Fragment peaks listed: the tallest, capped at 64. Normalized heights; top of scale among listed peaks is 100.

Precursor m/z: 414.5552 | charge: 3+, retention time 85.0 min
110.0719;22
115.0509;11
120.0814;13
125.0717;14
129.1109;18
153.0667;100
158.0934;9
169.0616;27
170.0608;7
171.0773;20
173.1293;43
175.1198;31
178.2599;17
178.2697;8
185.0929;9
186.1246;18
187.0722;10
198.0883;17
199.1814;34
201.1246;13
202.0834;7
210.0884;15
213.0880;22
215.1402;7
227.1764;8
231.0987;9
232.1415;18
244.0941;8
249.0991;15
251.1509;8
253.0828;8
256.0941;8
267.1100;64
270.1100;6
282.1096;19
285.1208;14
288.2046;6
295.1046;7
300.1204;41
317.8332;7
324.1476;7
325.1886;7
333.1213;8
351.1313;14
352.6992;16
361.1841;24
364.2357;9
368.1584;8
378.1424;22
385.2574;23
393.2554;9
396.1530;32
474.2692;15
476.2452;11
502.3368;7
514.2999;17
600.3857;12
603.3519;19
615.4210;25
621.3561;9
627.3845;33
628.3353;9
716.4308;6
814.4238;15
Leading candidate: LIHWAM[+15.9949]IEGR, 0.99
Modifications: oxidation on M6; Elemental formula: C56H88N16O14S; Calculated monoisotopic mass: 1240.6387 Da; Precursor error: +4.1 ppm; Explained intensity: 18%; Bonds covered: 7 of 9; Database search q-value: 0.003; Organism: Rhizobium etli; Precursor neutral mass: 1240.644 Da; Order taken from the database: W4-A5
Ions assigned: 110.07 -> immonium H, 158.09 -> y1-NH3, 175.12 -> y1, 199.18 -> a2, 227.18 -> b2, 232.14 -> y2, 361.18 -> y3, 364.24 -> b3, 474.27 -> y4, 621.36 -> b5, 814.42 -> y7-CH4SO

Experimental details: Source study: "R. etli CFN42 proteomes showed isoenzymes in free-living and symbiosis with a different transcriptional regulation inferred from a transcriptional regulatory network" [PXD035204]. The biological material was derived from Rhizobium etli CFN 42. Peptides were produced with trypsin as the protease. Spectra were acquired by HCD fragmentation; the instrument was LTQ.